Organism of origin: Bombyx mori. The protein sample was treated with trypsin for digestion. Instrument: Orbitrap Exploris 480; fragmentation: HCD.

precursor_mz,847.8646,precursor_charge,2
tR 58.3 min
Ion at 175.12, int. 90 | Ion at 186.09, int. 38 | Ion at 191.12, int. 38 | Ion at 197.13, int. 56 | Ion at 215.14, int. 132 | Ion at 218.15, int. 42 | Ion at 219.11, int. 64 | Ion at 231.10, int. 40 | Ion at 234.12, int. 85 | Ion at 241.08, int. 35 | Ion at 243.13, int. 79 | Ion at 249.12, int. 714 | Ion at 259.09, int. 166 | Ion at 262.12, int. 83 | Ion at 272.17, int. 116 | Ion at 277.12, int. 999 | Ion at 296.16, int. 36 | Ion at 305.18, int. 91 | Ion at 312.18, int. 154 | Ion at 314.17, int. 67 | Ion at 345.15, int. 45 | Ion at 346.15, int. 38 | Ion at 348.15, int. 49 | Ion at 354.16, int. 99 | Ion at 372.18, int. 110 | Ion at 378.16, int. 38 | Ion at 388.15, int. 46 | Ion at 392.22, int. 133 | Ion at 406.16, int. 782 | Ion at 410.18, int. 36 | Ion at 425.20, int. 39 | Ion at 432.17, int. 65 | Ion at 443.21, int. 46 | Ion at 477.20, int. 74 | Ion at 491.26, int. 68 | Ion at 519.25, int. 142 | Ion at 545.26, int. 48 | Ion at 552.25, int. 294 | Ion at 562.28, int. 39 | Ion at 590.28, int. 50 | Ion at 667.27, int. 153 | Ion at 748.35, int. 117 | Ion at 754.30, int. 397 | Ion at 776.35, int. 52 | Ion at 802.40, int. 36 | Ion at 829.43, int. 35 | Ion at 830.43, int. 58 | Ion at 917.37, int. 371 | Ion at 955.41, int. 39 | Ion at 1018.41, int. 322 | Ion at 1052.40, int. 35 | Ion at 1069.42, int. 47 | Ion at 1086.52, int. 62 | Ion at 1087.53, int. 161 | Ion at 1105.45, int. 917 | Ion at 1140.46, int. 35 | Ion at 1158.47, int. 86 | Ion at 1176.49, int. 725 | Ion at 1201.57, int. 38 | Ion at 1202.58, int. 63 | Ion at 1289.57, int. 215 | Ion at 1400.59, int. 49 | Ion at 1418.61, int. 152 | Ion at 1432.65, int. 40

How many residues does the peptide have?
The peptide has 15 residues.

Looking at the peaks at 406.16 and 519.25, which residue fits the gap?
Taking the difference yields 113.09, in agreement with leucine or isoleucine (L/I), residue mass 113.08.

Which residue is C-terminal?
Lysine (K).

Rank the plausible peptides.
FEELASTYSDC(cam)SSAK
Assignment confidence: 99%

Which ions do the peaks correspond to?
[(215.14, "EL-CO internal"), (218.15, "y2"), (231.10, "EE-CO internal"), (241.08, "EE-H2O internal"), (243.13, "EL internal"), (249.12, "a2"), (259.09, "EE internal"), (277.12, "b2"), (296.16, "ELA-H2O internal"), (305.18, "y3"), (314.17, "ELA internal"), (354.16, "EEL-H2O internal"), (372.18, "EEL internal"), (378.16, "a3"), (388.15, "b3-H2O"), (392.22, "y4"), (406.16, "b3"), (443.21, "EELA internal"), (519.25, "b4"), (552.25, "y5"), (590.28, "b5"), (667.27, "y6"), (754.30, "y7"), (917.37, "y8"), (1018.41, "y9"), (1105.45, "y10"), (1158.47, "y11-H2O"), (1176.49, "y11"), (1289.57, "y12"), (1418.61, "y13")]

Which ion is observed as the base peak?
Identity of m/z 277.12: b2 - the first 2 residues (FE), charge 1+.